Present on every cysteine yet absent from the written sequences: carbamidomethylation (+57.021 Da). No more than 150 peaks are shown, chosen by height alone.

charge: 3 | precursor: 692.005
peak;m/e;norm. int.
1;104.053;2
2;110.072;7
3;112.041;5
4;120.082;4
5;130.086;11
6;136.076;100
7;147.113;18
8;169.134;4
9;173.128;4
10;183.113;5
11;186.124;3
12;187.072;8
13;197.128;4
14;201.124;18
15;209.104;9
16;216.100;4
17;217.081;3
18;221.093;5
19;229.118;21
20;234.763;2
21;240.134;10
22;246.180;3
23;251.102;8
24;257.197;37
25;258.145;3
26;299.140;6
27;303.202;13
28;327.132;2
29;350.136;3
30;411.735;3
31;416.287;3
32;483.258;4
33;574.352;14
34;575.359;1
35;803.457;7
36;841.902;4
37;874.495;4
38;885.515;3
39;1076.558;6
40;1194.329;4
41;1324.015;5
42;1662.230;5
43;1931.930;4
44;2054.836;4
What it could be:
* IDYYGEEKDSATQASLGVK (confidence 99%)
Molecular formula: C90H140N22O34; Calculated monoisotopic mass: 2072.9902 Da; Matched intensity: 66%; Bonds covered: 10 of 18; Precursor neutral mass: 2072.993 Da; Order taken from the database: I1-D2, Y4-K8, D9-S10, T12-Q13, A14-S15
Peak identities: 147.113 [y1+ +K], 246.180 [y2+ +V], 303.202 [y3+ +G], 416.287 [y4+ +L], 574.352 [y6+ +AS], 803.457 [y8+ +TQ], 874.495 [y9+ +A], 1076.558 [y11+ +DS], 841.902 [y16++], 229.118 [b2+ +ID], 130.086 [y1-NH3+], 201.124 [a2+], 187.072 [internal-GE], 221.093 [internal-YG], 240.134 [internal-EK-H2O], 258.145 [internal-EK], 299.140 [internal-YY-CO], 327.132 [internal-YY], 350.136 [internal-YGE], 136.076 [Imm-Y], 575.359 [y6+ isotope]

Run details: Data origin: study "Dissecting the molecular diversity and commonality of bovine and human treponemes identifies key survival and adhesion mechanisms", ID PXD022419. Recorded for this sample: organism: Treponema pedis; material: cell pellet. Protease used: trypsin. Spectra were acquired on Q Exactive.